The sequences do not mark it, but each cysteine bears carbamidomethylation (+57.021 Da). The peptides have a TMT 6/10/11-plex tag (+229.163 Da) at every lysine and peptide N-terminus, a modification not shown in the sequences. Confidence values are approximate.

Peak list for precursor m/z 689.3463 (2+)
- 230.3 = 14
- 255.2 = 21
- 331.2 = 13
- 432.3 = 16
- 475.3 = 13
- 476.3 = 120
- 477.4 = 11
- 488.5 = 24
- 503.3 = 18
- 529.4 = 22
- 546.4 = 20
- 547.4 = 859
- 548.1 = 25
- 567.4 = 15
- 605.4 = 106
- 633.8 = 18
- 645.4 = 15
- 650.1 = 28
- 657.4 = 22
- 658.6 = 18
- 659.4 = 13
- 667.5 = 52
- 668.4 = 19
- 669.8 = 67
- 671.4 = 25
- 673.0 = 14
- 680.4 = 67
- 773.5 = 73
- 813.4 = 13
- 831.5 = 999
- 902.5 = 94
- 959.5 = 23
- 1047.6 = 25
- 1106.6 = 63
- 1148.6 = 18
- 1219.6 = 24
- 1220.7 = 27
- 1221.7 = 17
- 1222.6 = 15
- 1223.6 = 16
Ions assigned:
y4 476.3
y5 +E 605.4
y7 +PE 831.5
y9 +TD 1047.6
b2 +TT 432.3
b3 +D 547.4
b5 +PE 773.5
b6 +E 902.5
b7 +G 959.5
b8 +F 1106.6
y2-NH3 255.2
y7-H2O 813.4
b3-H2O 529.4
p-H2O++ 680.4
y4 isotope 477.4
Best match: TTDPEEGFPR
Conf.: 99%
Modified residues: only the fixed ones
Monoisotopic mass: 1376.6775 Da
Precursor mass error: +0.4 ppm
Explained intensity: 82%
From protein: Nuclear factor of activated T-cells, cytoplasmic 1 (NFATC1, O95644)
Location: 214-223
Taxon: Homo sapiens
Observed mass: 1376.678 Da

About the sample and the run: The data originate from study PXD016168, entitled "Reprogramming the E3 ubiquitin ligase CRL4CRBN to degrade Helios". The sample was obtained from Homo sapiens. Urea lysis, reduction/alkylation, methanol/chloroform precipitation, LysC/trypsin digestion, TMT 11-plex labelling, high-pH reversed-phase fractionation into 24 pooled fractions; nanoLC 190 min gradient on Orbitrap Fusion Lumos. Experimental condition: run type: fraction series; strain: Jurkat; material: cells; health: T-cell acute lymphoblastic leukemia cell line; time: 4 hours; tmt channels: vehicle (DMSO) x3, ALV1 1 µM, ALV2 1 µM; fraction: 23. The protease here was trypsin. The spectra come from Orbitrap Fusion Lumos, and fragmentation was by CID. Expect fragment mass errors of up to 0.5 m/z.